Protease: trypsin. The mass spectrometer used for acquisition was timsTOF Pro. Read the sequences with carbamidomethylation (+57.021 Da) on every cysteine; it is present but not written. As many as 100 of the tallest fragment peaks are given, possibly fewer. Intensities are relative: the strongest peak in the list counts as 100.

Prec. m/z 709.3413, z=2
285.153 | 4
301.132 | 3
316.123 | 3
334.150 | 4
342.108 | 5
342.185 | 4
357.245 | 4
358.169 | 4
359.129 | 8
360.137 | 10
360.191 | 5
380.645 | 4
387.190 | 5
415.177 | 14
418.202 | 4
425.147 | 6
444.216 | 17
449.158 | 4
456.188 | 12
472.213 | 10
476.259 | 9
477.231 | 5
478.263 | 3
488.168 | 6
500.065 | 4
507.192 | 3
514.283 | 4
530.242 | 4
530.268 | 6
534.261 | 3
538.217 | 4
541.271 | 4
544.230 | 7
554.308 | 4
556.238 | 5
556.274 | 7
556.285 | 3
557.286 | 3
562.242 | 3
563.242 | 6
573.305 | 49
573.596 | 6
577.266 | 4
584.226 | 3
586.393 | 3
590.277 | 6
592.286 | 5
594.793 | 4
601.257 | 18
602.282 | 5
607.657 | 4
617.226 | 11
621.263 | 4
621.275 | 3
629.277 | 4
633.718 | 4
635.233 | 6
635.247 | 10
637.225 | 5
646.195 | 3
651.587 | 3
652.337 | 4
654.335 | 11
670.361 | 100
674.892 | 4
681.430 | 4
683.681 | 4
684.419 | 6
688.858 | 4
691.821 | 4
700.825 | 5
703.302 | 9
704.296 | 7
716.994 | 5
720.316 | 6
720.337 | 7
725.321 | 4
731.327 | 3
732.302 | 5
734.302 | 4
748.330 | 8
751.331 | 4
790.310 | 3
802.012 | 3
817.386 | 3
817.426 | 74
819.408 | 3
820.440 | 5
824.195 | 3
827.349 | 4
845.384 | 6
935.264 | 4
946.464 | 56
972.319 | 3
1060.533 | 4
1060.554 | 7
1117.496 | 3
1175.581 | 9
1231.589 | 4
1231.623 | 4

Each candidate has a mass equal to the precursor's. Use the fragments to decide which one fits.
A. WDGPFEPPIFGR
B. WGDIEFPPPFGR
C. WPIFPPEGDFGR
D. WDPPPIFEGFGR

B, which is WGDIEFPPPFGR. Totals of matched b and y ions: 4 for A, 11 for B, 1 for C and 1 for D.

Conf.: almost certain
Identified fragments: 359.129 b3; 415.177 int. GDIE; 472.213 b4; 476.259 y4; 556.285 y5-NH3; 573.305 y5; 601.257 b5; 670.361 y6; 700.825 p-NH3++; 748.330 b6; 817.426 y7; 827.349 b7-H2O; 845.384 b7; 946.464 y8; 1231.623 y11